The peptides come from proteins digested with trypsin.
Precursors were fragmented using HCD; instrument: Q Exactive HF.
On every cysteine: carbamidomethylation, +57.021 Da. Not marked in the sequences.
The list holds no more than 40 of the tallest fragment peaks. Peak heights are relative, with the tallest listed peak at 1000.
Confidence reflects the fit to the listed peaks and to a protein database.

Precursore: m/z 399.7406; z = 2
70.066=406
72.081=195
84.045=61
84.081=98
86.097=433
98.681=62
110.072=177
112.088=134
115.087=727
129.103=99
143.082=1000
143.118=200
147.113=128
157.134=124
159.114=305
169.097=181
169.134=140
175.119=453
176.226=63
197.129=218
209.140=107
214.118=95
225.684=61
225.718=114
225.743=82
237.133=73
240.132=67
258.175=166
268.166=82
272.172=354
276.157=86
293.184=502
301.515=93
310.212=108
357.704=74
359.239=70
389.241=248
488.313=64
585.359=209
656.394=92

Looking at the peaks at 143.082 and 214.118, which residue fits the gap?
Taking the difference yields 71.036, in agreement with alanine (A), residue mass 71.037.

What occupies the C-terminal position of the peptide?
Lysine [K].

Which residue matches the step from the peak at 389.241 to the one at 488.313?
With a residue mass of 99.068, valine (V) matches the gap of 99.072.

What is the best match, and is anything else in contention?
AAAPVLEK, 99%

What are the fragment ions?
147.113: y1; 276.157: y2; 389.241: y3; 488.313: y4; 585.359: y5; 293.184: y5^2; 656.394: y6; 143.082: b2; 214.118: b3; 129.103: y1-18; 115.087: a2; 169.097: AP internal; 169.134: PV-28 internal; 197.129: PV internal; 240.132: AAP internal; 268.166: APV internal; 310.212: PVL internal; 70.066: P immonium; 72.081: V immonium; 84.045: E-18 immonium; 84.081: K-17 immonium; 86.097: L/I immonium